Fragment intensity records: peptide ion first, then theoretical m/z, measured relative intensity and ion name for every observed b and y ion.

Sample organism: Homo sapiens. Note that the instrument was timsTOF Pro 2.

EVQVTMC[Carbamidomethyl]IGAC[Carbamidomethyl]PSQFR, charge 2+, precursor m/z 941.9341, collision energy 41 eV
* 357.177 (97%) = b3
* 456.245 (69%) = b4
* 557.293 (19%) = b5
* 634.331 (100%) = y5
* 688.333 (39%) = b6
* 794.361 (68%) = y6
* 848.364 (85%) = b7
* 865.398 (42%) = y7
* 922.420 (17%) = y8
* 961.448 (17%) = b8
* 1018.470 (88%) = b9
* 1035.504 (63%) = y9
* 1195.535 (17%) = y10
* 1326.575 (19%) = y11
* 1427.623 (44%) = y12

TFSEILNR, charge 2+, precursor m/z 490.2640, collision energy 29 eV
* 249.123 (59%) = b2
* 289.162 (33%) = y2
* 336.155 (34%) = b3
* 402.246 (36%) = y3
* 515.330 (72%) = y4
* 644.373 (28%) = y5
* 691.366 (14%) = b6
* 731.405 (100%) = y6
* 878.473 (8%) = y7

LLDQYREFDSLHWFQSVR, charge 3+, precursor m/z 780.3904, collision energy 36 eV
* 227.175 (43%) = b2
* 274.187 (31%) = y2
* 342.202 (9%) = b3
* 480.246 (44%) = y7^2
* 489.278 (43%) = y4
* 536.788 (55%) = y8^2
* 580.304 (100%) = y9^2
* 634.301 (21%) = b10^2
* 636.346 (43%) = y5
* 690.843 (32%) = b11^2
* 759.373 (9%) = b12^2
* 822.426 (78%) = y6
* 852.412 (36%) = b13^2
* 959.485 (21%) = y7
* 989.976 (44%) = b15^2
* 999.484 (36%) = y15^2
* 1033.492 (41%) = b16^2
* 1056.998 (93%) = y16^2
* 1072.569 (10%) = y8
* 1113.540 (9%) = y17^2
* 1159.601 (9%) = y9
* 1180.563 (26%) = b9
* 1267.595 (22%) = b10
* 1380.679 (65%) = b11

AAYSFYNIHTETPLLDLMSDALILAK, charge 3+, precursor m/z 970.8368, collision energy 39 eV
* 306.145 (25%) = b3
* 331.234 (100%) = y3
* 393.177 (25%) = b4
* 444.318 (65%) = y4
* 540.245 (11%) = b5
* 557.402 (26%) = y5
* 628.439 (55%) = y6
* 649.296 (51%) = b11^2
* 699.820 (52%) = b12^2
* 703.309 (48%) = b6
* 743.466 (40%) = y7
* 756.939 (45%) = y14^2
* 804.888 (48%) = b14^2
* 830.498 (74%) = y8
* 861.430 (26%) = b15^2
* 918.944 (41%) = b16^2
* 961.539 (73%) = y9
* 975.486 (33%) = b17^2
* 1067.495 (63%) = b9
* 1074.623 (12%) = y10
* 1084.522 (15%) = b19^2
* 1104.601 (60%) = y20^2
* 1142.036 (55%) = b20^2
* 1168.542 (29%) = b10
* 1177.554 (29%) = b21^2
* 1186.133 (29%) = y21^2
* 1189.650 (62%) = y11
* 1259.667 (12%) = y22^2
* 1290.638 (42%) = b23^2
* 1302.734 (47%) = y12
* 1303.183 (58%) = y23^2
* 1398.632 (25%) = b12
* 1415.818 (11%) = y13
* 1512.871 (25%) = y14
* 1608.769 (25%) = b14

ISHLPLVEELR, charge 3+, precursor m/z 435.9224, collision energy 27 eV
* 288.203 (73%) = y2
* 338.182 (50%) = b3
* 417.246 (35%) = y3
* 451.266 (51%) = b4
* 546.288 (100%) = y4
* 548.319 (26%) = b5
* 645.357 (50%) = y5
* 661.403 (10%) = b6
* 758.441 (10%) = y6
* 855.493 (22%) = y7

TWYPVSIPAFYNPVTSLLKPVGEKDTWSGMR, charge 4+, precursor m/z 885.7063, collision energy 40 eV
* 288.134 (100%) = b2
* 451.198 (37%) = b3
* 548.250 (40%) = b4
* 583.767 (27%) = y10^2
* 633.301 (6%) = y11^2
* 681.827 (25%) = y12^2
* 734.351 (27%) = b6
* 737.340 (18%) = y6
* 745.875 (16%) = y13^2
* 802.417 (30%) = y14^2
* 852.367 (24%) = y7
* 952.999 (15%) = y17^2
* 980.462 (32%) = y8
* 1002.533 (7%) = y18^2
* 1015.525 (14%) = b9
* 1051.059 (32%) = y19^2
* 1108.081 (8%) = y20^2
* 1162.593 (37%) = b10
* 1189.612 (17%) = y21^2
* 1216.157 (21%) = b22^2
* 1263.146 (33%) = y22^2
* 1298.665 (32%) = y23^2
* 1325.656 (8%) = b11
* 1347.191 (25%) = y24^2
* 1362.647 (32%) = y12
* 1403.734 (6%) = y25^2
* 1439.699 (6%) = b12
* 1447.250 (29%) = y26^2
* 1490.742 (25%) = y13

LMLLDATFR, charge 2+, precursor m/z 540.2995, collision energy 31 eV
* 245.132 (30%) = b2
* 494.272 (34%) = y4
* 609.299 (100%) = y5
* 722.383 (99%) = y6
* 835.467 (80%) = y7
* 966.508 (38%) = y8

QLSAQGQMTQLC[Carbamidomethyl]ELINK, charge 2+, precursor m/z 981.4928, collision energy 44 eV
* 261.156 (81%) = y2
* 329.182 (31%) = b3
* 374.240 (27%) = y3
* 400.219 (67%) = b4
* 487.324 (85%) = y4
* 528.278 (100%) = b5
* 585.299 (14%) = b6
* 616.366 (31%) = y5
* 713.358 (16%) = b7
* 776.397 (29%) = y6
* 844.398 (12%) = b8
* 889.481 (36%) = y7
* 945.446 (14%) = b9
* 1017.540 (30%) = y8
* 1073.504 (74%) = b10
* 1118.587 (12%) = y9
* 1186.589 (59%) = b11
* 1249.628 (54%) = y10
* 1346.619 (49%) = b12
* 1377.687 (38%) = y11
* 1434.708 (34%) = y12
* 1562.766 (14%) = y13
* 1588.746 (12%) = b14
* 1633.804 (30%) = y14